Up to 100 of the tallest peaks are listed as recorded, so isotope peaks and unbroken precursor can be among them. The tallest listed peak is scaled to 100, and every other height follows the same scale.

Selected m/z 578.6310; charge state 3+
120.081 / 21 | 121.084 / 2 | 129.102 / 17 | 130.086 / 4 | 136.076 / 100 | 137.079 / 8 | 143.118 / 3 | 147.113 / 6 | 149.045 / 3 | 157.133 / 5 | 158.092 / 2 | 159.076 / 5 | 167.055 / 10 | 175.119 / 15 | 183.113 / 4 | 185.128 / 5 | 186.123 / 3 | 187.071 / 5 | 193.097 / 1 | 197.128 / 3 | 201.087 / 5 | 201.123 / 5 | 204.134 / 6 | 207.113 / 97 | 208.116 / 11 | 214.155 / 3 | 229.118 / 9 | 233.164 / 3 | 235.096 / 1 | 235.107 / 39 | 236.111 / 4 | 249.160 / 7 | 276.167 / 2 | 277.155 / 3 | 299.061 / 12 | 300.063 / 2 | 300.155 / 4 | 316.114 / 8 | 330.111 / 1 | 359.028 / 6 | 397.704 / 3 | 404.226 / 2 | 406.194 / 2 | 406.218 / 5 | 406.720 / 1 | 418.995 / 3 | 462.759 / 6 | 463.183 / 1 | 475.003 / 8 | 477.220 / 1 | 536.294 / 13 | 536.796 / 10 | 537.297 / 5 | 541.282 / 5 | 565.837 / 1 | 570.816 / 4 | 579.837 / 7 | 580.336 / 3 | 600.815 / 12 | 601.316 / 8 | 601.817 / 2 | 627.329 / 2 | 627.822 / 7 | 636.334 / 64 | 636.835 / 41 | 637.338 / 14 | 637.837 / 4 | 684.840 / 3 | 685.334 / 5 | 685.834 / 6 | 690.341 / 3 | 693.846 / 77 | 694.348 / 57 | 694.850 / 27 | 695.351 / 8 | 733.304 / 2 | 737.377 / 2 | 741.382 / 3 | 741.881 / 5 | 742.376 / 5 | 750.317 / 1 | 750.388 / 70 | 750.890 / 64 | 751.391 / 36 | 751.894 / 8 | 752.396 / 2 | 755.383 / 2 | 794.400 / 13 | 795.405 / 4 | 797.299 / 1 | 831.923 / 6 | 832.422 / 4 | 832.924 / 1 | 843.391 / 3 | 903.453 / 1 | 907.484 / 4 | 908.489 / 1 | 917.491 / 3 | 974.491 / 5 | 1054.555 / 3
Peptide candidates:
1) AYLDAEFLGGRHQTR | confident, 99%
Modified residues: none
Formula: C76H116N24O23
Calculated monoisotopic mass: 1732.8645 Da
Mass error: +3.8 ppm
Bonds covered: 12 of 14
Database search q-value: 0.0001
Protein match: Ribose-5-phosphate isomerase B (rpiB, C7GF79)
Protein's organism: Roseburia intestinalis
Measured neutral mass: 1732.871 Da
Stretches of unproven order: G9-R11
Peak assignments:
175.119,y1
276.167,y2
404.226,y3
541.282,y4
406.218,y7 2+
462.759,y8 2+
536.294,y9 2+
600.815,y10 2+
636.334,y11 2+
693.846,y12 2+
750.388,y13 2+
831.923,y14 2+
235.107,b2
158.092,y1-NH3
737.377,y6-NH3
794.400,y7-NH3
397.704,y7-NH3 2+
907.484,y8-NH3
1054.555,y9-NH3
627.329,y11-H2O 2+
627.822,y11-NH3 2+
684.840,y12-H2O 2+
685.334,y12-NH3 2+
741.382,y13-H2O 2+
741.881,y13-NH3 2+
207.113,a2
159.076,int. DA-CO
187.071,int. DA
201.087,int. AE
201.123,int. LD-CO
229.118,int. LD
249.160,int. YL-CO
277.155,int. YL
300.155,int. LDA
316.114,int. DAE
463.183,int. DAEF
120.081,imm. F
136.076,imm. Y
121.084,imm. F 13C
137.079,imm. Y 13C
208.116,a2 13C
236.111,b2 13C
406.720,y7 2+ 13C
536.796,y9 2+ 13C
537.297,y9 2+ 13C2
601.316,y10 2+ 13C
601.817,y10 2+ 13C2
636.835,y11 2+ 13C
637.338,y11 2+ 13C2
637.837,y11 2+ 13C3
685.834,y12-NH3 2+ 13C
694.348,y12 2+ 13C
694.850,y12 2+ 13C2
695.351,y12 2+ 13C3
742.376,y13-NH3 2+ 13C
750.890,y13 2+ 13C
751.391,y13 2+ 13C2
751.894,y13 2+ 13C3
795.405,y7-NH3 13C
832.422,y14 2+ 13C
832.924,y14 2+ 13C2
908.489,y8-NH3 13C

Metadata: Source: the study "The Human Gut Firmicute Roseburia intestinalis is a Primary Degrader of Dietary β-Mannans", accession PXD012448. Species: Roseburia intestinalis L1-82. Experimental condition: strain: L1-82; genome: PRJNA30005; medium: YCFA with 0.5% glucose; time: mid-exponential phase. Digestion of the proteins employed trypsin. The measurements used Q Exactive as the mass spectrometer and HCD for fragmentation.